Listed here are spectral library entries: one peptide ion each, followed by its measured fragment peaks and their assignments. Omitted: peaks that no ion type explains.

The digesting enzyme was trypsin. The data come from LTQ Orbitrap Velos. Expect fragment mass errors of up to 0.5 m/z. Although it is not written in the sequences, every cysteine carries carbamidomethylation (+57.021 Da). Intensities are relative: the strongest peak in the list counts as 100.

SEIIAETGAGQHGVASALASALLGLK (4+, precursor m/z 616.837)
(317.21 38) y3
(330.18 30) b3
(430.29 32) y4
(443.35 37) y9++ or b4
(543.39 47) y5
(544.37 22) y5 M+1
(597.42 33) y6-NH3
(607.46 24) y13++
(701.43 100) y7
(702.44 29) y7 M+1
(711.47 27) b15++
(712.61 64) y23+++
(744.33 43) b7
(750.15 57) y24+++
(754.47 24) y8-H2O
(772.43 61) y8
(781.47 74) b17-H2O++
(790.48 40) b17++
(832.40 71) y18++
Confidence in the match: confident

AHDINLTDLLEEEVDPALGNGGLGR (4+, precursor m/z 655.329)
(456.45 35) y10++
(459.33 23) y5
(497.50 27) b9++
(513.92 47) y11++
(553.95 89) b10++
(563.53 55) y12++
(573.37 28) y6
(618.59 75) b11++
(627.68 43) y13++
(630.39 71) y7
(631.44 27) y7 M+1
(683.00 63) b12++
(692.57 67) y14++
(743.49 13) y8
(747.64 100) b13++
(757.04 79) y15++
(796.77 33) b14++
(813.61 19) y16++
(854.57 37) b15++
(880.41 15) b8
(911.52 12) y10
(938.65 74) b17++
(993.52 25) b9
(994.65 16) b9 M+1
(1106.48 12) b10
Confidence in the match: confident